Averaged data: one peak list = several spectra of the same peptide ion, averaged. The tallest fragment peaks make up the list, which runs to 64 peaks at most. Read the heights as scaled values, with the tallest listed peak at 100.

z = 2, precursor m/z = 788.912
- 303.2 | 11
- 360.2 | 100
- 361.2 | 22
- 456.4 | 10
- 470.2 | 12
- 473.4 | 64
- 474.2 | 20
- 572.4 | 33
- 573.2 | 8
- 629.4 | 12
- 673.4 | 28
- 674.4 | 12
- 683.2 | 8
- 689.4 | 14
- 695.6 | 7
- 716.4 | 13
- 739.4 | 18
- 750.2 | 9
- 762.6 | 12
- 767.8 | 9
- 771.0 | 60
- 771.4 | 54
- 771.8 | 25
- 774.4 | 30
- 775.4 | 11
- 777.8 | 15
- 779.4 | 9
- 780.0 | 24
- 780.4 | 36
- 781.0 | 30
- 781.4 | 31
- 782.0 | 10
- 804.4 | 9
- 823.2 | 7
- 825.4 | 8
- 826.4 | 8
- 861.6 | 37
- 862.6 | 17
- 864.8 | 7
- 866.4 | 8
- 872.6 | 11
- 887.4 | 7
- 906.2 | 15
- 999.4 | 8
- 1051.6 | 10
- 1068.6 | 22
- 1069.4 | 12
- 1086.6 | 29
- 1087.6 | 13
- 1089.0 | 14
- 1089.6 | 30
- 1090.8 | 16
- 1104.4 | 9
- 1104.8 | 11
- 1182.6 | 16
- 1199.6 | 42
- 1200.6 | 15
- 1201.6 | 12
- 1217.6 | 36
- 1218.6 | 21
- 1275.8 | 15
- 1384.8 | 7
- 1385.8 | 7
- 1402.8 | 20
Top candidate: DVSSVDLSTTVLGQR
Estimated confidence: 99%
Calculated mass: 1575.8104 Da | Intensity explained: 52% | Bonds covered: 10 of 14
What each peak is: [(303.2, "y2"), (360.2, "y3"), (470.2, "b5-H2O"), (473.4, "y4"), (474.2, "y4 iso1"), (572.4, "y5"), (673.4, "y6"), (674.4, "y6 iso1"), (716.4, "b7"), (774.4, "y7"), (775.4, "y7 iso1"), (780.4, "prec-H2O^2"), (861.6, "y8"), (862.6, "y8 iso1"), (887.4, "b9-NH3"), (1086.6, "b11-H2O"), (1087.6, "b11-H2O iso1"), (1089.6, "y10"), (1199.6, "b12-H2O"), (1200.6, "b12-H2O iso1"), (1217.6, "b12"), (1218.6, "b12 iso1"), (1275.8, "y12"), (1384.8, "b14-H2O"), (1402.8, "b14")]

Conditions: Source organism: Danio rerio. Fragmentation | CID. Fragment tolerance: 0.5 m/z.